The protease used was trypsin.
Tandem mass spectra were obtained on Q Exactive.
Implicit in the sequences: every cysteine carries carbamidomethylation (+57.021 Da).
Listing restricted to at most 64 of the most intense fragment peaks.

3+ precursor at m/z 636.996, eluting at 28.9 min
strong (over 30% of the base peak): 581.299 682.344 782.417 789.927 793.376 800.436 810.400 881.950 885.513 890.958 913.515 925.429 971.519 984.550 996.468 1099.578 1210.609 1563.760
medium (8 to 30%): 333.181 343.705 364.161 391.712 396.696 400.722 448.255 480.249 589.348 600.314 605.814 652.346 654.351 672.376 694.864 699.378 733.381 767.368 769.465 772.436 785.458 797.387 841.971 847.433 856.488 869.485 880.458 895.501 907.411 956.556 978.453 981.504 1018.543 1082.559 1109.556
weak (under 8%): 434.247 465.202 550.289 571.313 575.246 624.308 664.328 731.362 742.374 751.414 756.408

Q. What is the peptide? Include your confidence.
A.
1. GASDLRVTLADQTTFDAK, 0.99

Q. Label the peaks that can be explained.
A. y3 333.18; b8-H2O 2+ 391.71; y7-H2O 2+ 396.70; b8 2+ 400.72; b9-H2O 2+ 448.26; int TTFD 465.20; y4 480.25; b11 2+ 550.29; y5 581.30; b6 600.31; b12-NH3 2+ 605.81; y6-H2O 664.33; y6 682.34; b7 699.38; y13 2+ 733.38; a8 772.44; b8-H2O 782.42; y14 2+ 789.93; y7-NH3 793.38; b8 800.44; y7 810.40; y15 2+ 847.43; b17 2+ 881.95; y16 2+ 890.96; b9-H2O 895.50; y8-H2O 907.41; b9 913.52; y8 925.43; a10 956.56; y9-H2O 978.45; b10 984.55; y9 996.47; b11-NH3 1082.56; b11 1099.58; y10 1109.56; y11 1210.61

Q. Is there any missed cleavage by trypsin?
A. 1 (after R6).